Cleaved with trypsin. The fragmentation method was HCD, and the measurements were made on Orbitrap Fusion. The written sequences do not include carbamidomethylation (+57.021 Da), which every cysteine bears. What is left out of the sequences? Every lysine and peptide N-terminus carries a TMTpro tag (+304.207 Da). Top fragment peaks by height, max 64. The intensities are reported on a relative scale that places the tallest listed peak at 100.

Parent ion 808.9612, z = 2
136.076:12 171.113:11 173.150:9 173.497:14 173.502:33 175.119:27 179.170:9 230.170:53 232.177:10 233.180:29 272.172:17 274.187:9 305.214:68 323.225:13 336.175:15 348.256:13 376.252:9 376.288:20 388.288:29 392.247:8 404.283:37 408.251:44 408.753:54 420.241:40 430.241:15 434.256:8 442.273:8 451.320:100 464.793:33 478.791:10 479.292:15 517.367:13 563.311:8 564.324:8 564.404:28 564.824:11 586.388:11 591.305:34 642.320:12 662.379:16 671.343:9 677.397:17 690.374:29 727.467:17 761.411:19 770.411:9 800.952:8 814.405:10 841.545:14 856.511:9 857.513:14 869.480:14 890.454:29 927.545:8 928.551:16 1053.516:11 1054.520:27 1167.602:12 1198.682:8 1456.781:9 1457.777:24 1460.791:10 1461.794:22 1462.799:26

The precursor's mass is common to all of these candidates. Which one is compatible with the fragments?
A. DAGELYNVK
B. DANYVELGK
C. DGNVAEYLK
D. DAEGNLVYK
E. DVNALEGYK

C fits best. Per candidate, the matched b and y ions number 2 for A, 2 for B, 11 for C, 2 for D and 2 for E.

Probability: 0.99
Annotation: y1+ (451.320); y2+ (564.404); y3+ (727.467); y4+ (856.511); y5+ (927.545); b1+ (420.241); b3+ (591.305); b4+ (690.374); b5+ (761.411); b6+ (890.454); b7+ (1053.516); a1+ (392.247); a3+ (563.311); a4+ (662.379); imm. Y (136.076); intact tag (305.214)